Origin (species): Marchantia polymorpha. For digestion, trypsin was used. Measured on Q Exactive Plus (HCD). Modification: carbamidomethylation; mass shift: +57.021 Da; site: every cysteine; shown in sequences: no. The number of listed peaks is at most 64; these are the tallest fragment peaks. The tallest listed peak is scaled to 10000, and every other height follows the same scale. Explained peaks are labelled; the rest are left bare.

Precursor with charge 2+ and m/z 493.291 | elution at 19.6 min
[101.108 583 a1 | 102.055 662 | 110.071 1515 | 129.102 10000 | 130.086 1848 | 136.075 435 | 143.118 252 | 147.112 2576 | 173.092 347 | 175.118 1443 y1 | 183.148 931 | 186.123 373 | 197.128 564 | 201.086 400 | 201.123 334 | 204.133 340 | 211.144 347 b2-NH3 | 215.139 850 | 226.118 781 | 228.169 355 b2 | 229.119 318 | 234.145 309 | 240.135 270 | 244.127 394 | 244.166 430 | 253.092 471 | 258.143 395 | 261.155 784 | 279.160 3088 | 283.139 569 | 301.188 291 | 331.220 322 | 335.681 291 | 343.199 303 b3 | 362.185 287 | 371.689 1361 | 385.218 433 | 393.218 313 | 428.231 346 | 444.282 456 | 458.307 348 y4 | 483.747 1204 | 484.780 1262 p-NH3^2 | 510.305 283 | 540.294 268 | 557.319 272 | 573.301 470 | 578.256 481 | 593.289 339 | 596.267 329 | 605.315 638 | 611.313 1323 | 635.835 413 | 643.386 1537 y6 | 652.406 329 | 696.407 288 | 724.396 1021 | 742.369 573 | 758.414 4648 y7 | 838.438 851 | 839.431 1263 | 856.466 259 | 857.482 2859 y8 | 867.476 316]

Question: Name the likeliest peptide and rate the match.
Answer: KVDGQAIVR 0.99

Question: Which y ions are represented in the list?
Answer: y1, y4, y6, y7 and y8.

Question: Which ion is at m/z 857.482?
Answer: m/z 857.482 is identified as y8, representing the last 8 residues (VDGQAIVR), charge 1+.